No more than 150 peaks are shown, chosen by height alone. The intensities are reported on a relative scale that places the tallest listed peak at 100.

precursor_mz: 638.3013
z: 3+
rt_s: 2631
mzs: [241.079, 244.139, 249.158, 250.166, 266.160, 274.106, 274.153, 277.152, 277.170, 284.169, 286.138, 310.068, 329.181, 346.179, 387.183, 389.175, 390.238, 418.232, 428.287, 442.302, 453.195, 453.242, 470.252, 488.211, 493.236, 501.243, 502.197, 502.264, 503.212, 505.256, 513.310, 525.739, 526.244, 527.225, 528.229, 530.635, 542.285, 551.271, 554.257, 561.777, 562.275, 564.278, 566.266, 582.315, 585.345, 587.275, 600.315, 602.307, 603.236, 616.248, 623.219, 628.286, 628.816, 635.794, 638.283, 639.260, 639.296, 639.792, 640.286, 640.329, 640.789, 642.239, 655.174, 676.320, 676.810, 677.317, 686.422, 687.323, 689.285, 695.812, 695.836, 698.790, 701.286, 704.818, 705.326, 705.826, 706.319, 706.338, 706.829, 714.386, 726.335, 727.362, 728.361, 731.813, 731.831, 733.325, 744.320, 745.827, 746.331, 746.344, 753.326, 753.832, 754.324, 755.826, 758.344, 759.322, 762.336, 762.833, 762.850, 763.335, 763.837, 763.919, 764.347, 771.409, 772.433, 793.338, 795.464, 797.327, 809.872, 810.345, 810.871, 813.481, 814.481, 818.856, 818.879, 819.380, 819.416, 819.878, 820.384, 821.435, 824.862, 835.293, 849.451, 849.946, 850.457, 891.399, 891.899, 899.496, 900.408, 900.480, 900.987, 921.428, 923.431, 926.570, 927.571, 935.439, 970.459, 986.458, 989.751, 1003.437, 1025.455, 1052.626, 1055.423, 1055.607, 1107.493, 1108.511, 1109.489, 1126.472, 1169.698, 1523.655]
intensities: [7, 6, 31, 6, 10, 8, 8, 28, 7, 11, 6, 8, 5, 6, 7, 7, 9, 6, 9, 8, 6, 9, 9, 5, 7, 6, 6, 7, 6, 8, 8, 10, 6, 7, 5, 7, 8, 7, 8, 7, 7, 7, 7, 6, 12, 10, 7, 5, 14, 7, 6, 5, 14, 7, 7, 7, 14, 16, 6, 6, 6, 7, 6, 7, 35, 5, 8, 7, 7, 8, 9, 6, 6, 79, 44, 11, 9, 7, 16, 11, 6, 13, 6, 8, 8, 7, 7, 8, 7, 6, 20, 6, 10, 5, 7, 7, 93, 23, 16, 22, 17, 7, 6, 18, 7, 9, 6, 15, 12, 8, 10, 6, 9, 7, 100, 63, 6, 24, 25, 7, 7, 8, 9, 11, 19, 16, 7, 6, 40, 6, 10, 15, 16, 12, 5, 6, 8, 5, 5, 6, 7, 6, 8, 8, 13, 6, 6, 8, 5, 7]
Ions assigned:
y14 2+ 818.879
y13 2+ 762.336
y12 2+ 704.818
y14 2+ isotope 819.380
y12 2+ isotope 705.326
y15 2+ 900.408
a2 249.158
b2 277.152
y14 2+ 3rd isotope 820.384
y14 2+ 2nd isotope 819.878
y13 2+ isotope 762.833
y13 2+ 2nd isotope 763.335
y13-H2O 2+ 753.326
y13 2+ 3rd isotope 763.837
y15-H2O 2+ 891.399
y7 921.428
y5 727.362
y9 1107.493
y14-H2O 2+ 809.872
y12 2+ 2nd isotope 705.826
y2 284.169
y8 2+ 525.739
y2-H2O 266.160
y3 470.252
b3 390.238
b4 505.256
y12-H2O 2+ 695.812
y9 2+ 554.257
y11 2+ 676.320
y13 1523.655
y15-H2O 2+ isotope 891.899
y8 2+ isotope 526.244
int(LDG) 286.138
y5 isotope 728.361
y13-H2O 2+ isotope 753.832
int(PFGEG) 488.211
Leading candidate: LYLDGPFGEGHQEWHK, high, 99%
Calculated mass: 1911.8904 Da | Precursor mass error: -4.3 ppm | Matched intensity: 47% | Residues the ladder does not order: P6-F7, G10-H11, Q12-E13, H15-K16
Further peaks fit a co-eluting peptide: LTGDVEELEIQEKPALK, 3+, precursor 638.01. Ions: b4 387.183, y4 428.287, y7 813.481, y8 926.570, b9 986.458, y9 1055.607

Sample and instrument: Sample: Homo sapiens. Protein cleavage by trypsin. Data were collected on autoflex.